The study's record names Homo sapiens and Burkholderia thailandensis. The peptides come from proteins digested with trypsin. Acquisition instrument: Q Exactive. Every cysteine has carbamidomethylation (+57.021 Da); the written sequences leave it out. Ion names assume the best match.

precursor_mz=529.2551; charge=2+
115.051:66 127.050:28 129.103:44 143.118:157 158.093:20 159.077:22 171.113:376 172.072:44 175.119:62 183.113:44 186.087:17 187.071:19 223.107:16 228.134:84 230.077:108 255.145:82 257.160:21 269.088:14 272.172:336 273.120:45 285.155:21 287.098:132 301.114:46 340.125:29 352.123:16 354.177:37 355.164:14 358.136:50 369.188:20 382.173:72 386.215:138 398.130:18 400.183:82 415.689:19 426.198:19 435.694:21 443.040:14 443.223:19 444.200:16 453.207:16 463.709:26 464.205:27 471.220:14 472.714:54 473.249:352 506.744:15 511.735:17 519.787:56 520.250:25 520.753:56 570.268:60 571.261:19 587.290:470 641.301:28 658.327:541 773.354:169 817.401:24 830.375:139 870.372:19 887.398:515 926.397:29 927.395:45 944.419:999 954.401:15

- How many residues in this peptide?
  Residues: 11.

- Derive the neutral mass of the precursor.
  Taking the proton mass 1.00728 off the m/z and then multiplying by 2 gives 1056.496 Da.

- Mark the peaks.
  115.051 [int. GG], 143.118 [a2], 158.093 [y1-NH3], 159.077 [int. DA-CO], 171.113 [b2], 172.072 [int. GGG], 175.119 [y1], 186.087 [int. AN], 187.071 [int. DA], 228.134 [b3], 230.077 [int. GGD], 255.145 [y2-NH3], 257.160 [a4], 272.172 [y2], 273.120 [int. ANS], 285.155 [b4], 287.098 [int. GGGD], 301.114 [int. DAN], 358.136 [int. GDAN], 369.188 [y3-NH3], 382.173 [b5-H2O], 386.215 [y3], 400.183 [b5], 415.689 [y8++], 443.223 [a6], 444.200 [y9++], 453.207 [b6-H2O], 463.709 [y10-H2O++], 471.220 [b6], 472.714 [y10++], 473.249 [y4], 520.250 [prec-H2O++], 570.268 [y5-NH3], 587.290 [y5], 641.301 [y6-NH3], 658.327 [y6], 773.354 [y7], 830.375 [y8], 870.372 [y9-NH3], 887.398 [y9], 927.395 [y10-NH3], 944.419 [y10]

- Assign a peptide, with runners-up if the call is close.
  LGGGDANSNPR (almost certain)

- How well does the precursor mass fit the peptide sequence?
  Calculated m/z: 529.2547; error: +0.8 ppm.

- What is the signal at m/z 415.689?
  m/z 415.689 is y8++: the last 8 residues (GDANSNPR), charge 2+.

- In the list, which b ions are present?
  b2, b3, b4, b5 and b6.

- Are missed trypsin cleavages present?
  There are none.